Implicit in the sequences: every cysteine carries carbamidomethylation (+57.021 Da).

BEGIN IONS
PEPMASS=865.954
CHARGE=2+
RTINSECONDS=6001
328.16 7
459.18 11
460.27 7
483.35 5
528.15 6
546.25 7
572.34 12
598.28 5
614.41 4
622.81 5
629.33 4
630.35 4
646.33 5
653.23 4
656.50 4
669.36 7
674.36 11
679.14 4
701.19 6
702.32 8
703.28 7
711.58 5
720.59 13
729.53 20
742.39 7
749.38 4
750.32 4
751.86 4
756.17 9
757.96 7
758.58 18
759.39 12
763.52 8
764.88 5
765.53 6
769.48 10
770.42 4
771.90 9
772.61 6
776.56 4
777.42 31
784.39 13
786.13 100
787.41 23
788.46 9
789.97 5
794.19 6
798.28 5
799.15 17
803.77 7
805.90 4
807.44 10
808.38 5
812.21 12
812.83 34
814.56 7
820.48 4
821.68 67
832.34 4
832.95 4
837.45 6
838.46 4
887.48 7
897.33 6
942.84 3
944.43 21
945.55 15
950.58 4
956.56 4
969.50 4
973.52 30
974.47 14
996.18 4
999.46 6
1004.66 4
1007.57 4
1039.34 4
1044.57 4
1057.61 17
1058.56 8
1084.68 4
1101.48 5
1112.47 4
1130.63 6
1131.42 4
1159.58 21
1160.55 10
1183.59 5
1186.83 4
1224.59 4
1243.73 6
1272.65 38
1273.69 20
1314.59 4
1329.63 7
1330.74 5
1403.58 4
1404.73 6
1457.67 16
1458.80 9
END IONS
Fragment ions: y6 572.34, y9 +EGE 887.48, y10 +G 944.43, y11 +L 1057.61, y13 +SK 1272.65, y14 2+ +M 702.32, b3 +DVI 328.16, b5 +MS 546.25, b6 +K 674.36, b7 +L 787.41, b9 +GE 973.52, b11 +GE 1159.58, b13 +LG 1329.63, b14 +Q 1457.67, b14 2+ 729.53, b15 2+ +L 786.13, b16 2+ +A 821.68, b5-H2O 528.15, b7-H2O 769.48, b9-NH3 956.56, a6 646.33, b4 or y5 459.18, b7 13C 788.46, y10 13C 945.55, b9 13C 974.47, y11 13C 1058.56, b11 13C 1160.55, y13 13C 1273.69, b13 13C 1330.74, b14 13C 1458.80
Leading candidate: DVIMSKLGEGELGQLAA - 0.99
Source protein: Zuotin (zuo1, Q9Y7I8)
Position in protein: 386-402
Species: Schizosaccharomyces pombe

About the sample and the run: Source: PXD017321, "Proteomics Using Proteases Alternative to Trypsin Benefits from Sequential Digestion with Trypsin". The biological material was derived from Schizosaccharomyces pombe OY26. The sample: strain: oy26; material: whole cell lysate; extract: in-gel digest with AspN. Protein cleavage by Asp-N. The measurements used LTQ Orbitrap Elite as the mass spectrometer and CID for fragmentation. The fragment scans are low resolution (about ±0.5 m/z).